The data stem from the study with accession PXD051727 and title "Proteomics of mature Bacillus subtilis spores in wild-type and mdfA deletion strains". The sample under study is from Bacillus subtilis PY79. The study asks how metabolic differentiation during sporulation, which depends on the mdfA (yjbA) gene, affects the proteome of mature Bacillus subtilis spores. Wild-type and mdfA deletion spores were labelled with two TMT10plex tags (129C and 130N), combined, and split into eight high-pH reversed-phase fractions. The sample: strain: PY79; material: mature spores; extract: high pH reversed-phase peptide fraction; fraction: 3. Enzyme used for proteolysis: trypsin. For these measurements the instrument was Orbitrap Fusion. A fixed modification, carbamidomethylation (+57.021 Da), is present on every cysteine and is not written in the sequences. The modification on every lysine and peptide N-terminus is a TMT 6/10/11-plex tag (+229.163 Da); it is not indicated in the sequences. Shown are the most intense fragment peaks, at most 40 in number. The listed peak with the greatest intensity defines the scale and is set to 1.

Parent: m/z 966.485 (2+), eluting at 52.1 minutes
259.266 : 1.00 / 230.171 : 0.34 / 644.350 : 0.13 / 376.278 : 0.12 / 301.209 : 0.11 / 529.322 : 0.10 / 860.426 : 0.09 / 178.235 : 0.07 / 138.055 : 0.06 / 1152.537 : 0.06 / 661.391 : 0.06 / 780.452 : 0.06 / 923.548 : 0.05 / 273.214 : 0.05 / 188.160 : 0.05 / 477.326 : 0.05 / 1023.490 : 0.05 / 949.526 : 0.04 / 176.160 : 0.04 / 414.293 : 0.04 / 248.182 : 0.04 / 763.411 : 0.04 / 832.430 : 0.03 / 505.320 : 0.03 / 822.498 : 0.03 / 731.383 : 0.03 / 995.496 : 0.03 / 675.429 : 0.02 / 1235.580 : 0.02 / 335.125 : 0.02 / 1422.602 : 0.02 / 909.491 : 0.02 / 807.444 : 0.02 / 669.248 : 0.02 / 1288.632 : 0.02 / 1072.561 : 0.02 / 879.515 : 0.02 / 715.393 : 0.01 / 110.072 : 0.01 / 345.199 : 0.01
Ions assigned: y1 (376.278) | y2 (477.326) | y4 (780.452) | y5 (909.491) | y6 (1072.561) | y8 (1288.632) | b1 (301.209) | b2 (414.293) | b3 (529.322) | b4 (644.350) | b5 (731.383) | b6 (860.426) | b7 (1023.490) | b8 (1152.537) | y3-H2O (661.391) | b9-H2O (1235.580) | a1 (273.214) | a6 (832.430) | a7 (995.496) | intact tag (230.171)
What it could be:
* ALDDSEYETW(ox)TK: 0.75
* something else: 0.25
Precursor neutral mass: 1930.955 Da